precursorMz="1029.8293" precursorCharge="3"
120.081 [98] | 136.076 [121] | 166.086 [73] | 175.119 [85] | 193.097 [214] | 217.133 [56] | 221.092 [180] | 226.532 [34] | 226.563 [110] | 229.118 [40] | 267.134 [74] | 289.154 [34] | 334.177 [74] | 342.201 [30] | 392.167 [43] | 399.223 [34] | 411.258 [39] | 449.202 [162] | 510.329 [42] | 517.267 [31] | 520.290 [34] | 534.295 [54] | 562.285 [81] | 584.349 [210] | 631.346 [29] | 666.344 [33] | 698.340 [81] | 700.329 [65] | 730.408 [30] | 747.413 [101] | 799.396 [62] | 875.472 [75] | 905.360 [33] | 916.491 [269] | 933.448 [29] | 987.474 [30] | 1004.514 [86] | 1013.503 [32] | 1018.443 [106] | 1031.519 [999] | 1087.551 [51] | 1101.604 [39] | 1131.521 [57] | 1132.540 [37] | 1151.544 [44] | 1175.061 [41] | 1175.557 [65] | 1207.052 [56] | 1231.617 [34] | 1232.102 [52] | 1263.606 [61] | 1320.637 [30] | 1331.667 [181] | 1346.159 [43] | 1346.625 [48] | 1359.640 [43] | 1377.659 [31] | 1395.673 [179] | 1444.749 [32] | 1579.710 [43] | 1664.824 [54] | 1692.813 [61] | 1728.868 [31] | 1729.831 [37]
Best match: GYLDIITC[Carbamidomethyl]NATHGYLPFM[Oxidation]EQYPQAIR
Confidence: 0.99
Also possible: -
PTMs: carbamidomethylation on C8 and oxidation on M18 | Monoisotopic mass: 3086.4630 Da | Matched intensity: 52% | Protein match: Glycoside hydrolase (Ferpe_1204, H9UCP9)
Fragment ions:
175.119 y1
584.349 y5
747.413 y6
875.472 y7
1004.514 y8
1151.544 y9
1395.673 y11
698.340 y11++
1728.868 y14
933.448 y15++
1207.052 y20++
1263.606 y21++
1377.659 y23++
221.092 b2
334.177 b3
449.202 b4
562.285 b5
1359.640 b12
1579.710 b14
1692.813 b15
987.474 y8-NH3
1087.551 y9-CH4SO
1331.667 y11-CH4SO
666.344 y11-CH4SO++
1444.749 y12-CH4SO
1175.061 y20-CH4SO++
700.329 b13-NH3++
193.097 a2
534.295 a5
229.118 internal-LD
342.201 internal-LDI
120.081 immonium F
136.076 immonium Y
1175.557 y20-CH4SO++ isotope

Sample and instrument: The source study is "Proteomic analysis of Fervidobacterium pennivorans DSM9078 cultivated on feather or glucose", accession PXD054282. Biological source: Fervidobacterium pennivorans DSM 9078. Proteins were extracted by bead-beating, briefly run into SDS-PAGE as a single band, alkylated and digested with trypsin. Peptides were analysed on an Orbitrap Exploris 480 in data-dependent mode and quantified by spectral counting. Sample conditions: strain: DSM 9078; genome: CP003260. Protein digestion was performed with trypsin. Recorded on Orbitrap Exploris 480.